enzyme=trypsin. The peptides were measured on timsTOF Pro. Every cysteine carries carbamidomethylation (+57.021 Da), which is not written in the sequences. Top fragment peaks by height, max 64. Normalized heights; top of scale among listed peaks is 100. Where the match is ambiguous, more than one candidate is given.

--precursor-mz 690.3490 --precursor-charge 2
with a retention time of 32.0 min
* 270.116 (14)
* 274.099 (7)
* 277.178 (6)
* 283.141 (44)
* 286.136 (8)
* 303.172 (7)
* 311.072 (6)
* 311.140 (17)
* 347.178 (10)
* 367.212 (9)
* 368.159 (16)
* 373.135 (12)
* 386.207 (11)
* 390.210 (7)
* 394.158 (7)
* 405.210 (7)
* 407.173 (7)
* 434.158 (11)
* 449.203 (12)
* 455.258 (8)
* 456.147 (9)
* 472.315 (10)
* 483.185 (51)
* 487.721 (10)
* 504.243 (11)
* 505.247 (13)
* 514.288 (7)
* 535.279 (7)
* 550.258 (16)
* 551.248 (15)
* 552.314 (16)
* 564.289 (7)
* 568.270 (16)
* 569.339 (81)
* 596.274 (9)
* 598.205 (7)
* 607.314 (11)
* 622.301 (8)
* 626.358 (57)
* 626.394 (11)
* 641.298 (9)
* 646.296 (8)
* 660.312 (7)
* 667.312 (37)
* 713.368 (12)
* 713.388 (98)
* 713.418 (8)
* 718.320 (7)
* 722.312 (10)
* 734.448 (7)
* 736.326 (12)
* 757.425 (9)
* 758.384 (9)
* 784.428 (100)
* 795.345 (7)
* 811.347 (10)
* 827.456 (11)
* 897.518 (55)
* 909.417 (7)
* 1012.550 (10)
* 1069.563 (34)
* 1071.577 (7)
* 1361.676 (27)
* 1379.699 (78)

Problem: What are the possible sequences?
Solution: YFGDIASGPPVTR (0.99)

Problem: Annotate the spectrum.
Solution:
569.34 → y5
626.36 → y6
713.39 → y7
784.43 → y8
897.52 → y9
1012.55 → y10
1069.56 → y11
535.28 → y11++
311.14 → b2
368.16 → b3
483.19 → b4
596.27 → b5
667.31 → b6
811.35 → b8
455.26 → y4-NH3
552.31 → y5-NH3
736.33 → b7-H2O
283.14 → a2
1379.70 → precursor

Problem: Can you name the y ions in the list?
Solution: y5, y6, y7, y8, y9, y10 and y11.